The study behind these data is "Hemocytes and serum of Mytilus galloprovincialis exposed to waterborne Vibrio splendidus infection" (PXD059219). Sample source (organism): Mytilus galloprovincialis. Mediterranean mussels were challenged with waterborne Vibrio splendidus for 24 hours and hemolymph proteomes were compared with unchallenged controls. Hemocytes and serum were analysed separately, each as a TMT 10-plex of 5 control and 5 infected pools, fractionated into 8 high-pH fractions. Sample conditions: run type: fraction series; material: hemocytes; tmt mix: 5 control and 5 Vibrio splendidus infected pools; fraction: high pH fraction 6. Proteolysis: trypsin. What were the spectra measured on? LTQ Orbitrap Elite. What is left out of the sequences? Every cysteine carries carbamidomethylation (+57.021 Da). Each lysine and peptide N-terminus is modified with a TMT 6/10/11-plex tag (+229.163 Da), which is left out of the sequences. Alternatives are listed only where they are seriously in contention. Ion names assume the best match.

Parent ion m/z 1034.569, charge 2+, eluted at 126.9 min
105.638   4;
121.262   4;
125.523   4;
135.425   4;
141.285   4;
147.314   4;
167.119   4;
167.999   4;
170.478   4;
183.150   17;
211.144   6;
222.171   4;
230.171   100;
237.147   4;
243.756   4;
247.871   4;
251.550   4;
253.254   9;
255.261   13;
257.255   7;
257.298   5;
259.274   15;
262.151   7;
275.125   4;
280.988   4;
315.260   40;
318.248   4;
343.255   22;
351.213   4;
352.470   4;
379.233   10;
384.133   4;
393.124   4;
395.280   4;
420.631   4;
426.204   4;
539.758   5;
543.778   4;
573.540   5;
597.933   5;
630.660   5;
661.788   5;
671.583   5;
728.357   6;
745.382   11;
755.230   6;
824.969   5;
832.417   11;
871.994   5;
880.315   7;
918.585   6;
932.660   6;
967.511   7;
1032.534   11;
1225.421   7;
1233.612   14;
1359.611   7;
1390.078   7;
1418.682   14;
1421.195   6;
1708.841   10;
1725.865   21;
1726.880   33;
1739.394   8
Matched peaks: 230.171 = cleaved tag | 262.151 = y2 | 315.260 = a1 | 343.255 = b1 | 379.233 = internal PPIA | 728.357 = y7-NH3 | 745.382 = y7 | 832.417 = y8 | 1032.534 = y10 | 1233.612 = y12 | 1418.682 = y14 | 1708.841 = y17-NH3 | 1725.865 = y17 | 1726.880 = y17+i
What it could be:
  IPPIANSNSLSPISGESR | 0.90
Modifications: only the fixed ones
Monoisotopic mass: 2067.1163 Da
Bonds covered: 7 of 17
Residues whose order the peaks leave open: P2-I4, A5-N6, S7-N8, S9-L10, P12-E16, S17-R18